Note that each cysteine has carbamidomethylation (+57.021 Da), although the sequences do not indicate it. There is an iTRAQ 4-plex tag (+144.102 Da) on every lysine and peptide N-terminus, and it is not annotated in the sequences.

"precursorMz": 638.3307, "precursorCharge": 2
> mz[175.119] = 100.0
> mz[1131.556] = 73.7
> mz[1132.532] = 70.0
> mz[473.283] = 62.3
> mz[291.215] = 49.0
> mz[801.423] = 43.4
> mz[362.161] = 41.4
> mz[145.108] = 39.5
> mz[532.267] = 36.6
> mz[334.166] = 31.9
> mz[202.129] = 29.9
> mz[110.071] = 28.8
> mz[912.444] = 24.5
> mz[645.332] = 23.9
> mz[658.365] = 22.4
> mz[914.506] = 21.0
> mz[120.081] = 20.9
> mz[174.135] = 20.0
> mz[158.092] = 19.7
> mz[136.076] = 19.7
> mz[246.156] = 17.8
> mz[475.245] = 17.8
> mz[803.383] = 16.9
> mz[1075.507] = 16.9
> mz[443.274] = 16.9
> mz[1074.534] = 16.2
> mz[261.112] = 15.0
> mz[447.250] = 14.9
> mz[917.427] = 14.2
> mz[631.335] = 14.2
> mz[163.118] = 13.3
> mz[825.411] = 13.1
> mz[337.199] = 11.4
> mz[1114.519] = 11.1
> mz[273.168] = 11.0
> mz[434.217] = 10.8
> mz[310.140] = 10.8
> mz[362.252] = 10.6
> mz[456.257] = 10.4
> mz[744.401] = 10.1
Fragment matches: y1 +R (175.12); y4 +NAL (473.28); y6 +GD (645.33); y7 +V (744.40); y8 +G (801.42); y9 +L (914.51); y10 +C (1074.53); b1 +G (202.13); b2 +C (362.16); b3 +L (475.25); b4 +G (532.27); b5 +V (631.34); b7 +GD (803.38); b8 +N (917.43); y1-NH3 (158.09); y4-NH3 (456.26); a1 (174.14); a2 (334.17); a3 (447.25); cleaved tag (145.11)
Candidate peptides:
#1 GCLGVGDNALR | 99%
Chemical formula: C49[13C]3H90N17[15N]O17S | Precursor mass error: -4.3 ppm | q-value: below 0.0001 | Protein: F-box/LRR-repeat protein 20 (Fbxl20, Q9CZV8) | Protein's organism: Mus musculus | Precursor neutral mass: 1274.647 Da | Order not fixed by the main ion series: G6-D7, A9-L10

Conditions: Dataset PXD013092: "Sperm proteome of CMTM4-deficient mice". The material is from Mus musculus. Sample details: material: sperm; itraq mix: Cmtm4 knockout and wild type. Peptides were generated by digestion with trypsin. The data come from Q Exactive.